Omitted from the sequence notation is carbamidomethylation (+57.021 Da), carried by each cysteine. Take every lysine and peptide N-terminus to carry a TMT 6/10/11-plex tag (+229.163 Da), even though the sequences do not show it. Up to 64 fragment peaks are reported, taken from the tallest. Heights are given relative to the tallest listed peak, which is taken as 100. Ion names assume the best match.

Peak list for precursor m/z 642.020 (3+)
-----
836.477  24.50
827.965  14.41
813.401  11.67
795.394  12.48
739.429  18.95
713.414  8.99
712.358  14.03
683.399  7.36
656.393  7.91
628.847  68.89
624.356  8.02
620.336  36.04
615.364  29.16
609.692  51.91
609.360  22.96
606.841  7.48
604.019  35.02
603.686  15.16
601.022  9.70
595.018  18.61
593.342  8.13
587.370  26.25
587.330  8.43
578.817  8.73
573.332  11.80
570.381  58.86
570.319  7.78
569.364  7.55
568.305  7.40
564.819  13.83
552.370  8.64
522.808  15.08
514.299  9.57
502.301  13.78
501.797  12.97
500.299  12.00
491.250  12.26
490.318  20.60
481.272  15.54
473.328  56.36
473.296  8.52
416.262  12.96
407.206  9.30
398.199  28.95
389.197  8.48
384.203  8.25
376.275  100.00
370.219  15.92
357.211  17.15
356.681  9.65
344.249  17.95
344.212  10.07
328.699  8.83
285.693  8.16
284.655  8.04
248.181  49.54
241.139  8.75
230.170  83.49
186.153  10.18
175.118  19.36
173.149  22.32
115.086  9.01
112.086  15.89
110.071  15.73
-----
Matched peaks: y1 = 376.275; y2 = 473.328; y3 = 570.381; y3(2+) = 285.693; b7(2+) = 522.808; b8(2+) = 587.330; y3-18 = 552.370; b3-17 = 569.364; b4-17 = 683.399; b7-17(2+) = 514.299; b8-17(2+) = 578.817; b9-98(2+) = 628.847; prec-98(3+) = 609.360; imm(R-17) = 112.086; cleaved tag = 230.170
Assignment: RTVNSTRET[Phospho]PPK
Confidence: 0.90
Modifications: phosphorylation on T9
Elemental formula: C73[13C]8H141N22[15N]2O27P
Explained intensity: 38%
From protein: Heterochromatin protein 1-binding protein 3 (HP1BP3, Q5SSJ5)
Species: Homo sapiens
Precursor neutral mass: 1923.038 Da

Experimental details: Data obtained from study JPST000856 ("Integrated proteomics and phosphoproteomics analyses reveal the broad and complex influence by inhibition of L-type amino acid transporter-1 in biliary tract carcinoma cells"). Species of origin: Homo sapiens. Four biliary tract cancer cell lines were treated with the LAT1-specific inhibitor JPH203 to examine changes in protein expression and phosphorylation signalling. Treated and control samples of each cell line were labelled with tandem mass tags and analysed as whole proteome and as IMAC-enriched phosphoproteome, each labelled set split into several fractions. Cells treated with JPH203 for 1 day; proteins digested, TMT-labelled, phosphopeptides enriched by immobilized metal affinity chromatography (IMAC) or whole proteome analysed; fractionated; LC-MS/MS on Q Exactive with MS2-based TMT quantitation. Sample conditions: strain: HuCCT1; material: biliary tract cancer cells; extract: IMAC phosphopeptide enrichment. The digestion used trypsin. Data were collected on Q Exactive.